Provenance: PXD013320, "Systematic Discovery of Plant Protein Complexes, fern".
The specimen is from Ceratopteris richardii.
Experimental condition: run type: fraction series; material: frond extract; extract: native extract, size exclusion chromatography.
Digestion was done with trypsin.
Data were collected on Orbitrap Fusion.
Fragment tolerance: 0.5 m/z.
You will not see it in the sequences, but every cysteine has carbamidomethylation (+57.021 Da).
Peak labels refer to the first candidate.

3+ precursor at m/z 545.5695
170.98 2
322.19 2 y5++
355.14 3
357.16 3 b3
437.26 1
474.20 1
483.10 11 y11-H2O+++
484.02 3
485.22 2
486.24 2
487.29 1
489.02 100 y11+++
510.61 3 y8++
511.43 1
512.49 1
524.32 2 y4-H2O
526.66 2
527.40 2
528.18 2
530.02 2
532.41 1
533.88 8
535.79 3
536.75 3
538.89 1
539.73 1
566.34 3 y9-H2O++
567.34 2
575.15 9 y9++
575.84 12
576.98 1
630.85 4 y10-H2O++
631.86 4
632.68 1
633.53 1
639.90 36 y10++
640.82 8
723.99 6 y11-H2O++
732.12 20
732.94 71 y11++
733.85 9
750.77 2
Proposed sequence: GLWEEM(ox)DDTHMVR - 95%
Mods: oxidation on M6
Monoisotopic mass: 1633.6865 Da
Explained intensity: 71%
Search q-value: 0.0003
Residues the ladder does not order: G1-L2, M6-D8, T9-R13